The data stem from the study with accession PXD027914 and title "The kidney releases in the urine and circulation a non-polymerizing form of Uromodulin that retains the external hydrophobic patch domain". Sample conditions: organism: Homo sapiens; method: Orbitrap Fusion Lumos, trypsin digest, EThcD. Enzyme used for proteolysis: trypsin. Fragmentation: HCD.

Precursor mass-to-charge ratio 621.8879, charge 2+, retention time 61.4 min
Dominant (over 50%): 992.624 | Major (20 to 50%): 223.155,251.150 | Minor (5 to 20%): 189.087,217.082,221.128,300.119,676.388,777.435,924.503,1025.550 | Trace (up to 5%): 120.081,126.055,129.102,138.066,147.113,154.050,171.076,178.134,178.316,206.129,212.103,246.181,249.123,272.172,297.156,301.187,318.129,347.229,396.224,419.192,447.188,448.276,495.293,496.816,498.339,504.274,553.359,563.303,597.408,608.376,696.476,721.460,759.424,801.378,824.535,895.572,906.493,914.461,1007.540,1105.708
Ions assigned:
* 272.172 = y(2) +PR
* 498.339 = y(4) +LI
* 597.408 = y(5) +V
* 696.476 = y(6) +V
* 824.535 = y(7) +Q
* 895.572 = y(8) +A
* 992.624 = y(9) +P
* 496.816 = y(9)++
* 1105.708 = y(10) +I
* 553.359 = y(10)++
* 251.150 = b(2) +HI
* 223.155 = a(2)
* 297.156 = internal PAQ
* 396.224 = internal PAQV
* 495.293 = internal PAQVV
* 608.376 = internal PAQVVL
Candidate: HIPAQVVLIPR 0.99
Modifications: none
Chemical formula: C58H99N17O13
Share of listed intensity explained: 58%
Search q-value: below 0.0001
Observed mass: 1241.761 Da
Likely interfering peptide: SETFTLDTTVK, 2+, precursor 621.32. Ions: y(1) 147.113, b(2) 217.082, y(2) 246.181, b(3) 318.129, y(3) 347.229, y(4) 448.276, y(5) 563.303, y(6) 676.388, y(7) 777.435, y(8) 924.503, y(9) 1025.550